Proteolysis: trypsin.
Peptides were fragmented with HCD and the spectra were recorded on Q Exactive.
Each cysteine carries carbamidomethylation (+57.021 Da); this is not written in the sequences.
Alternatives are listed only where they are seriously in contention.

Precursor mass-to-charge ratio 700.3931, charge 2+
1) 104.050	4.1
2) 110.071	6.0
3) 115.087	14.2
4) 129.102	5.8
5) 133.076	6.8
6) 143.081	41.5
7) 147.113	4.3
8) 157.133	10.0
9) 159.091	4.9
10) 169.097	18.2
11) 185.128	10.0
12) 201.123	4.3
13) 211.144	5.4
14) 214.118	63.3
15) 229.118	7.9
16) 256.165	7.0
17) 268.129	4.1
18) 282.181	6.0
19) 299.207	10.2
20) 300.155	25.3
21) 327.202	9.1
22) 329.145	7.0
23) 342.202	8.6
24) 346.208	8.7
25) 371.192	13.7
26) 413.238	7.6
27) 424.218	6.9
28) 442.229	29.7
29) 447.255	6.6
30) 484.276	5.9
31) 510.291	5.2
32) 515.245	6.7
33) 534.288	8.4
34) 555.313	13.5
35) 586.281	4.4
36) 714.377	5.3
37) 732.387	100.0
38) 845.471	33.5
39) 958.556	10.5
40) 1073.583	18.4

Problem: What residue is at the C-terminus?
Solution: The residue is lysine (K).

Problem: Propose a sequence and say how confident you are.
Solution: AAALN(deam)IIPTSTGAAK (confidence 0.99)

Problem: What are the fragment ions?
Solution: y(1) (147.113); y(4) (346.208); y(5) (447.255); y(6) (534.288); y(8) (732.387); y(9) (845.471); y(10) (958.556); y(11) (1073.583); b(2) (143.081); b(3) (214.118); b(4) (327.202); b(5) (442.229); b(6) (555.313); y(1)-H2O (129.102); y(2)-NH3 (201.123); y(8)-H2O (714.377); b(5)-H2O (424.218); a(2) (115.087); a(4) (299.207); AL-CO internal (157.133); AL internal (185.128); IP internal (211.144); LN(deam) internal (229.118); AAL internal (256.165); ALN(deam) internal (300.155); LN(deam)I internal (342.202); AALN(deam) internal (371.192); ALN(deam)I internal (413.238); PTSTGA internal (515.245)

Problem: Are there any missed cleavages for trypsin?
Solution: No missed cleavages.

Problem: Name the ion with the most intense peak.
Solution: The peak at m/z 732.387 belongs to y(8), i.e. the last 8 residues (PTSTGAAK), charge 1+.

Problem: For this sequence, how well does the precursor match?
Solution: A theoretical m/z of 700.3932 puts the error at -0.1 ppm.